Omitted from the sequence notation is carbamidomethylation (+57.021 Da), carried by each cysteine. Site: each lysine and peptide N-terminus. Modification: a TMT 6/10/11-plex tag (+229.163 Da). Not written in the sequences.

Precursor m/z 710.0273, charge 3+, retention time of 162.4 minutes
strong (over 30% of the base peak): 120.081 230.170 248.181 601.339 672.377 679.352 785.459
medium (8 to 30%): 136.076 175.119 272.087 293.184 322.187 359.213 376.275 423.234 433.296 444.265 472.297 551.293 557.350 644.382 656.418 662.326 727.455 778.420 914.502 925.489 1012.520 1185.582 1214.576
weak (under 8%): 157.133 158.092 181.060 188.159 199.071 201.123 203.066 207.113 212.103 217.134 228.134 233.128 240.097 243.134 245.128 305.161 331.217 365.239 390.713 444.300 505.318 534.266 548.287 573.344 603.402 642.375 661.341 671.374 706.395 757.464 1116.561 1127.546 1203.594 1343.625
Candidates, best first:
1. EIEAIESDSFVQQTFR	99%
PTMs: only the fixed ones
Molecular formula: C91[13C]4H147N22[15N]O32
Calculated mass: 2127.0687 Da
Cleavages seen: 15 of 15
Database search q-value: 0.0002
Protein match: Serine/Arginine-related protein 53 (RSRC1, Q96IZ7)
Location: 231-246
Species: Homo sapiens
Neutral mass: 2127.060 Da
Order taken from the database: none
What each peak is:
120.081 → F immonium
158.092 → y1-NH3
175.119 → y1
203.066 → int SD
228.134 → int VQ
230.170 → whole tag
243.134 → int IE
305.161 → y2-NH3
322.187 → y2
331.217 → a1
359.213 → b1
423.234 → y3
444.300 → a2
472.297 → b2
534.266 → y4-NH3
551.293 → y4
573.344 → a3
601.339 → b3
644.382 → a4
661.341 → y5-H2O
662.326 → y5-NH3
672.377 → b4
679.352 → y5
757.464 → a5
778.420 → y6
785.459 → b5
914.502 → b6
925.489 → y7
1012.520 → y8
1116.561 → b8
1127.546 → y9
1185.582 → b9-H2O
1203.594 → b9
1214.576 → y10
1343.625 → y11

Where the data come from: Species sampled: Homo sapiens. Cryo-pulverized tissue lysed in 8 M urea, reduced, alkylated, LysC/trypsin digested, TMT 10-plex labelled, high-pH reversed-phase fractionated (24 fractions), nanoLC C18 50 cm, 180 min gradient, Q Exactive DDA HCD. Conditions of this sample: material: lung tissue; clinical group: never-smoker lung adenocarcinoma without EGFR or ALK alteration; extract: tryptic peptides, high-pH reversed-phase fraction, global proteome; fraction: 21. Proteins were proteolysed with trypsin. Instrument: Q Exactive, HCD.